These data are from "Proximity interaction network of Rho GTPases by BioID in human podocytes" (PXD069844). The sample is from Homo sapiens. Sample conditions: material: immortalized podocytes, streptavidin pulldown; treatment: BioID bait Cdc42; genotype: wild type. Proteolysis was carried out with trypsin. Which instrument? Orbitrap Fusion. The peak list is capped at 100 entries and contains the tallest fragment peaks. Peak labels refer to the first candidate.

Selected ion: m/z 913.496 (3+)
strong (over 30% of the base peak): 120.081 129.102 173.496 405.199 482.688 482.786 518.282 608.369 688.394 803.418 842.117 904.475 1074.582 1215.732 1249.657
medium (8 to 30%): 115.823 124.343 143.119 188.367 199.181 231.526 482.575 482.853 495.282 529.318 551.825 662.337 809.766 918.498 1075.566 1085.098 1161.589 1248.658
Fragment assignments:
405.199 → y3
518.282 → y4
688.394 → y6
803.418 → y7
904.475 → y8
1074.582 → y10
1161.589 → y11
495.282 → b10++
551.825 → b11++
1215.732 → b12
608.369 → b12++
129.102 → y1-H2O
120.081 → immonium F
Best match: AIKGPHLANSILFQSSGLTN(deam)GIIEEK - 0.90
Chemical formula: C122H200N32O39 | Calculated mass: 2737.4650 Da | Bond coverage: 10 of 25 | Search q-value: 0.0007 | Source protein: Guanine nucleotide-binding protein-like 3 (GNL3, Q9BVP2) | Taxon: Homo sapiens | Measured neutral mass: 2737.466 Da